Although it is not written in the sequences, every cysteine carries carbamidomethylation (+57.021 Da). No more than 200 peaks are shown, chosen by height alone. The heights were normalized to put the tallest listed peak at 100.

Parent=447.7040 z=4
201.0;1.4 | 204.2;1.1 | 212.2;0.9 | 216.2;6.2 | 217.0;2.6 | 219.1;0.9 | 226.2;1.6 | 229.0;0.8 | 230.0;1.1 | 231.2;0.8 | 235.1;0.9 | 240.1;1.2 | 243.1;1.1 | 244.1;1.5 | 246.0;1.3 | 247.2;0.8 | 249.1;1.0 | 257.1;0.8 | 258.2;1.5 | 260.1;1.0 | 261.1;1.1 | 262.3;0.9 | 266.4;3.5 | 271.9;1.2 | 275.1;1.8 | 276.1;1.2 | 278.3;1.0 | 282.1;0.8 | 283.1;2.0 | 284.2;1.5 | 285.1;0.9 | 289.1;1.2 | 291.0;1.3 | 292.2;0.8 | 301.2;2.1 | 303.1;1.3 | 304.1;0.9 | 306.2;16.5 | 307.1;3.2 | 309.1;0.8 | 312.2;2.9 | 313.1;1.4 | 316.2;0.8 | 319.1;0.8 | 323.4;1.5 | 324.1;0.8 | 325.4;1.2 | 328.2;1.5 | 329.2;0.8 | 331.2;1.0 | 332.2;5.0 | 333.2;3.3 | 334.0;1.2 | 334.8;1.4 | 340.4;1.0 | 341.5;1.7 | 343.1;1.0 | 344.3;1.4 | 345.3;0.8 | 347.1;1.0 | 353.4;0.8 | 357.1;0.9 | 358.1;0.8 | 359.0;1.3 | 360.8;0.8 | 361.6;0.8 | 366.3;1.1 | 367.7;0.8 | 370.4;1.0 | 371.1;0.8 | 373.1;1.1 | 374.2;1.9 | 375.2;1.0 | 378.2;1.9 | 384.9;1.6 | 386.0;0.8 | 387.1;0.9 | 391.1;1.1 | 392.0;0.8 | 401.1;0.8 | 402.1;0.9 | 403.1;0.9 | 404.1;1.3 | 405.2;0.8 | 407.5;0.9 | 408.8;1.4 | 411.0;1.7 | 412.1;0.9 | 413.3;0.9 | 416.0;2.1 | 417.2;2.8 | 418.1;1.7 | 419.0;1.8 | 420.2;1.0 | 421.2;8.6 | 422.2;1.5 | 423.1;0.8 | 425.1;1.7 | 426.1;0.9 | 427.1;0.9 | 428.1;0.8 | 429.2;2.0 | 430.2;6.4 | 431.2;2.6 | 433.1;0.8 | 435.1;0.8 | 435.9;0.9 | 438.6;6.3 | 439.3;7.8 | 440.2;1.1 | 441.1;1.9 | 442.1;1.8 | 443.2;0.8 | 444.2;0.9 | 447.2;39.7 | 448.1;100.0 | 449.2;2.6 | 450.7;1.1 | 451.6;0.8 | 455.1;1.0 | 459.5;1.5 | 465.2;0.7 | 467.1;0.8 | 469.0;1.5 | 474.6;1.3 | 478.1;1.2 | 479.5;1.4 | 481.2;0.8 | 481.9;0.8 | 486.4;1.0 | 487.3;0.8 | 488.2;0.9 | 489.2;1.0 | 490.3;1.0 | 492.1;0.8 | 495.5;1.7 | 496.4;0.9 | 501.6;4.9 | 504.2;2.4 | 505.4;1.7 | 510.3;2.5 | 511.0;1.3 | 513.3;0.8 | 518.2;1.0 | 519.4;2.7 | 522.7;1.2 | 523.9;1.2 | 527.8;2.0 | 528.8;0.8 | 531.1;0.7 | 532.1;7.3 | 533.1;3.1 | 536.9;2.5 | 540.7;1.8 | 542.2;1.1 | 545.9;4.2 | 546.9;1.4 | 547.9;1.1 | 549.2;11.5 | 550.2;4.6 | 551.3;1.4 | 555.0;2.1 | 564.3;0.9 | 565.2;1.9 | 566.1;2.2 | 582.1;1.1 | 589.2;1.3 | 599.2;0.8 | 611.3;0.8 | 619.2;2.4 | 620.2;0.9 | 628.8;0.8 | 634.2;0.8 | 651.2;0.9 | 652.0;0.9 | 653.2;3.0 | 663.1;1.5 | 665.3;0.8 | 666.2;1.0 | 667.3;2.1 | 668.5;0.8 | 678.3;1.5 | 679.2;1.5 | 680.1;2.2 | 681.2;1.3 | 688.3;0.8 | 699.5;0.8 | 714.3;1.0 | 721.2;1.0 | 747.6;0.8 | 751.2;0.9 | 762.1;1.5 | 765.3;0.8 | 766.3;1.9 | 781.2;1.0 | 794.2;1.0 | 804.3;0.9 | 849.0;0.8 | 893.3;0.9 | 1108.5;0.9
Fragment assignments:
306.2: y2
421.2: y3
549.2: y4
680.1: y5
751.2: y6
216.2: b2
303.1: b3
425.1: b8(2+)
469.0: b9(2+)
519.4: b10(2+)
1108.5: b11
555.0: b11(2+)
422.2: y3 isotope
550.2: y4 isotope
681.2: y5 isotope
Proposed peptide: SKSDKTDSSTAMQDMR
Confidence: confident, 99%
Modified residues: none
Elemental formula: C68H118N22O30S2
Precursor error: +2.4 ppm
Backbone bonds with an ion: 9 of 15
Protein's organism: Bacillus subtilis
Neutral mass: 1786.787 Da

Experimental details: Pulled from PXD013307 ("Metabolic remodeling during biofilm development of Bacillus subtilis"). Species sampled: Bacillus subtilis subsp. subtilis NCIB 3610 = ATCC 6051 = DSM 10. The sample: strain: NCIB 3610; material: pellicle biofilm cells; time: 32 h. The protease used was trypsin. MS2 fragmentation method: HCD. Low-resolution MS/MS; allow 0.5 m/z on fragment masses.